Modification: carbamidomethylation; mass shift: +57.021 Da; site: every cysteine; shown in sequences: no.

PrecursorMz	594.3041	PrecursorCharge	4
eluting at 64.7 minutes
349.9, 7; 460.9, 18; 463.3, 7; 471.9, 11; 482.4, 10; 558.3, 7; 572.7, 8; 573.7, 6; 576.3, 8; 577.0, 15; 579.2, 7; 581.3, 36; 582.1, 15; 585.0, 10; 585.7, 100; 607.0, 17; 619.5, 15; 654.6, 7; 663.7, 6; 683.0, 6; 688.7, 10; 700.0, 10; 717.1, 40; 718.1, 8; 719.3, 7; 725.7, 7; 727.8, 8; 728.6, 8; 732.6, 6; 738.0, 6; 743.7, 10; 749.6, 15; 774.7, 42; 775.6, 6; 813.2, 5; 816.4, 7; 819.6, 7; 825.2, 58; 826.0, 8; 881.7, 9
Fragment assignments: y4 at 482.4 | y5 +H at 619.5 | y6 +I at 732.6 | y7 +S at 819.6 | y8 2+ +T at 460.9 | y10 2+ +YE at 607.0 | y11 2+ +Y at 688.7 | y12 2+ +G at 717.1 | y13 2+ +D at 774.7 | y14 2+ +T at 825.2 | y15 2+ +L at 881.7 | y20 3+ at 749.6 | b9 2+ at 471.9 | b13 2+ at 727.8
Interpretation: KAKPSTLTDGYYETSIHSFTK
Posterior probability: 99%
Elemental formula: C107H164N26O35 | Calculated monoisotopic mass: 2373.1852 Da | Share of listed intensity explained: 45% | Backbone bonds with an ion: 12 of 20 | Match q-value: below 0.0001 | Protein: Xanthine phosphoribosyltransferase (xpt, A6QE68) | Protein positions: 81-101 | Measured neutral mass: 2373.187 Da | Order not shown by the fragments: A2-T6, Y12-E13, S18-K21

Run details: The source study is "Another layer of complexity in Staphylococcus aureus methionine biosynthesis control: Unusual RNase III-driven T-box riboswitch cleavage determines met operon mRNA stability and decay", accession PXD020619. Origin (species): Staphylococcus aureus subsp. aureus str. Newman. Proteins were cut into peptides with trypsin. Which fragmentation method? CID. Fragments were measured at unit resolution, so match them within 0.5 m/z.